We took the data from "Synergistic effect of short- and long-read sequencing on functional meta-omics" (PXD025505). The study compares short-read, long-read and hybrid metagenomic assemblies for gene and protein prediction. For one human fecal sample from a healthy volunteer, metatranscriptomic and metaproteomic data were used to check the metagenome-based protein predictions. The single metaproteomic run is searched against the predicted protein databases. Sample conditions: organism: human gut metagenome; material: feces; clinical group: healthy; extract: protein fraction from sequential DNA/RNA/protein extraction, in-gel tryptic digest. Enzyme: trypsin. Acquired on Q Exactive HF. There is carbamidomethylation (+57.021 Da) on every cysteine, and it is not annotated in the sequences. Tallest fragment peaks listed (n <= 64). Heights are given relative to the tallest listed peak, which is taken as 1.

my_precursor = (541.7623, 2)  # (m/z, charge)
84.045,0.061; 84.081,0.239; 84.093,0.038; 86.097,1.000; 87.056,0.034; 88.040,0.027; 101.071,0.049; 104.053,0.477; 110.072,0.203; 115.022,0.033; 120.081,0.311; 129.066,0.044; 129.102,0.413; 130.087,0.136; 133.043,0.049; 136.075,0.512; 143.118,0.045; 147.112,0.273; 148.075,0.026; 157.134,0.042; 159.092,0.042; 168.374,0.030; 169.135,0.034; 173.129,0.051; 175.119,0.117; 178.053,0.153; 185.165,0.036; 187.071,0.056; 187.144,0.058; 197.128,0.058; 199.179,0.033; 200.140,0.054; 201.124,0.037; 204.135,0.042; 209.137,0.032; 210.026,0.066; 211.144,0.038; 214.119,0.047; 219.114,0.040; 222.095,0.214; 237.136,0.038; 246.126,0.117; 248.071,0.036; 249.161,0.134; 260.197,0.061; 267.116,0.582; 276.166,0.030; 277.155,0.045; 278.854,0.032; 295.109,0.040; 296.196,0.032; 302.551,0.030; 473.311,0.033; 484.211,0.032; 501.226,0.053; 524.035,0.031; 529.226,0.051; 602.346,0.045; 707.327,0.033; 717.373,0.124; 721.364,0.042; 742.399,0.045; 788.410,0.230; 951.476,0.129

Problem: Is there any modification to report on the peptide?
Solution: Negative.

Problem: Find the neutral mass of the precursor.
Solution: Mass (neutral) 1081.510 Da, computed as (m/z − 1.00728) × 2.

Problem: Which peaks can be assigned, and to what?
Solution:
| m/z | ion |
|---|---|
| 147.112 | y1 |
| 260.197 | y2 |
| 473.311 | y4 |
| 602.346 | y5 |
| 717.373 | y6 |
| 788.410 | y7 |
| 951.476 | y8 |
| 295.109 | b2 |
| 129.102 | y1-H2O |
| 130.087 | y1-NH3 |
| 267.116 | a2 |
| 187.071 | int AD |
| 214.119 | int NV |
| 84.045 | immonium E-H2O |
| 84.081 | immonium K-NH3 |
| 86.097 | immonium L/I |
| 87.056 | immonium N |
| 88.040 | immonium D |
| 104.053 | immonium M |
| 136.075 | immonium Y |

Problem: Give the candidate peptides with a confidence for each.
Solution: MYADENVIK [very strong, 99%]

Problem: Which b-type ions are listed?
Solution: b2.

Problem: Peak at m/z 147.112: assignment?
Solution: The ion y1 accounts for m/z 147.112: the last residue (K), charge 1+.

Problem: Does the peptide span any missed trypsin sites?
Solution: None present.

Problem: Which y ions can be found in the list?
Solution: y1, y2, y4, y5, y6, y7 and y8.